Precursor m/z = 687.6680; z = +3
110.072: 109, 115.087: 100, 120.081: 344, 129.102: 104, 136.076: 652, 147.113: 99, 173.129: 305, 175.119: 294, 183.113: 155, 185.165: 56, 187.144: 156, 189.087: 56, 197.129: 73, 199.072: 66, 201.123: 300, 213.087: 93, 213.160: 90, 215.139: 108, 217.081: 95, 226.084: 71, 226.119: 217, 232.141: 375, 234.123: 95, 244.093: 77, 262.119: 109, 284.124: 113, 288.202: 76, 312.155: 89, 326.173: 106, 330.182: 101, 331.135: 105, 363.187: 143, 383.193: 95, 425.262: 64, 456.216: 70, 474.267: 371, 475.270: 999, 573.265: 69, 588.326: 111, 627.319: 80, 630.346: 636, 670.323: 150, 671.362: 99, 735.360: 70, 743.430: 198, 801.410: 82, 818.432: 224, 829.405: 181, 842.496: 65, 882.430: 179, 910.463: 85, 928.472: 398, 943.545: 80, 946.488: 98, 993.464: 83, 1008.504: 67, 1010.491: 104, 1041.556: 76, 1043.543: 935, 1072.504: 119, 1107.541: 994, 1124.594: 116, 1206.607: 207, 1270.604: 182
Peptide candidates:
1. LSENFSLYPQFM[Oxidation]YHLR, confident
Mods: oxidation on M12; Elemental formula: C96H137N23O26S; Intensity explained: 47%; Bond coverage: 10 of 15; Order taken from the database: L1-S2, E3-L7
Peak annotations: 110.072 (immonium H), 120.081 (immonium F), 136.076 (immonium Y), 173.129 (a2), 175.119 (y1), 183.113 (b2-H2O), 201.123 (b2), 288.202 (y2), 312.155 (b3-H2O), 425.262 (y3), 573.265 (b5-H2O), 588.326 (y4), 671.362 (y5-CH4SO), 735.360 (y5), 818.432 (y6-CH4SO), 882.430 (y6), 946.488 (y7-CH4SO), 993.464 (y7-NH3), 1010.491 (y7), 1043.543 (y8-CH4SO), 1107.541 (y8), 1206.607 (y9-CH4SO), 1270.604 (y9)

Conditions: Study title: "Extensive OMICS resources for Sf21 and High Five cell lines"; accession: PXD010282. The study covers Spodoptera frugiperda and Trichoplusia ni. Sample details: strain: Sf21; material: cells; extract: tryptic peptides, high pH reversed-phase prefractionated; method: MaxQuant Andromeda peak list, HCD FTMS. Proteolysis was carried out with trypsin. Peaks come from MaxQuant's processed lists, in which most multiply charged fragments are given as 1+.